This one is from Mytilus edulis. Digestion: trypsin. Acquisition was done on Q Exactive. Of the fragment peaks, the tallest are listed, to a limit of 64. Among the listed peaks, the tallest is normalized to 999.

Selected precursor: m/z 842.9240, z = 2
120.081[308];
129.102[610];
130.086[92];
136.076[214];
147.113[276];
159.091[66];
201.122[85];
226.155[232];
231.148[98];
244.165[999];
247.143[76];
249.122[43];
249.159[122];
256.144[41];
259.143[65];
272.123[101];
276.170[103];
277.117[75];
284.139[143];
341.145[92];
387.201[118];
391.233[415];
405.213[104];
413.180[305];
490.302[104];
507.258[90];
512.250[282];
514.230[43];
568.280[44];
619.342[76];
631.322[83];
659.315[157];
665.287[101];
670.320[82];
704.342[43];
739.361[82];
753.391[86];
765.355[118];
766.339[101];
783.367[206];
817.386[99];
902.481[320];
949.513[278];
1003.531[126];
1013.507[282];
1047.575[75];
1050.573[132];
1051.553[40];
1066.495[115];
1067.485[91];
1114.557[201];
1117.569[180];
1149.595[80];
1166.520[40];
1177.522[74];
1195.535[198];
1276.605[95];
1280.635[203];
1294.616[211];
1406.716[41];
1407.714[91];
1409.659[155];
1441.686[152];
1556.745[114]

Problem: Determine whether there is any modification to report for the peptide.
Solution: No, nothing to report.

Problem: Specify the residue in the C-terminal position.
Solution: K, lysine.

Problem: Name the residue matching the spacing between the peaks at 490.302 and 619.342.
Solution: The spacing of 129.040 matches glutamate (E), whose residue mass is 129.043.

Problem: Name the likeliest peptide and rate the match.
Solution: KFEYNTPWEVFPK
Confidence: 99%

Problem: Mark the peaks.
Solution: imm. F (120.081) | y1-H2O (129.102) | y1-NH3 (130.086) | imm. Y (136.076) | y1 (147.113) | imm. W (159.091) | y2-H2O (226.155) | y2 (244.165) | int VF (247.143) | int FE-CO (249.122) | int PW-CO (256.144) | b2-NH3 (259.143) | b2 (276.170) | int FE (277.117) | int PW (284.139) | b3-H2O (387.201) | y3 (391.233) | b3 (405.213) | int PWE (413.180) | y4 (490.302) | int PWEV (512.250) | int TPWE (514.230) | b4 (568.280) | y5 (619.342) | int PWEVF (659.315) | b5-NH3 (665.287) | b6-H2O (765.355) | b6-NH3 (766.339) | b6 (783.367) | y7 (902.481) | y8 (1003.531) | b8 (1066.495) | y9 (1117.569) | b9-H2O (1177.522) | b9 (1195.535) | b10-H2O (1276.605) | y10 (1280.635) | b10 (1294.616) | y11 (1409.659) | b11 (1441.686) | y12 (1556.745)

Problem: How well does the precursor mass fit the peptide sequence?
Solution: Error +2.2 ppm vs. calculated m/z 842.9221.

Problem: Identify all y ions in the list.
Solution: y1, y2, y3, y4, y5, y7, y8, y9, y10, y11 and y12.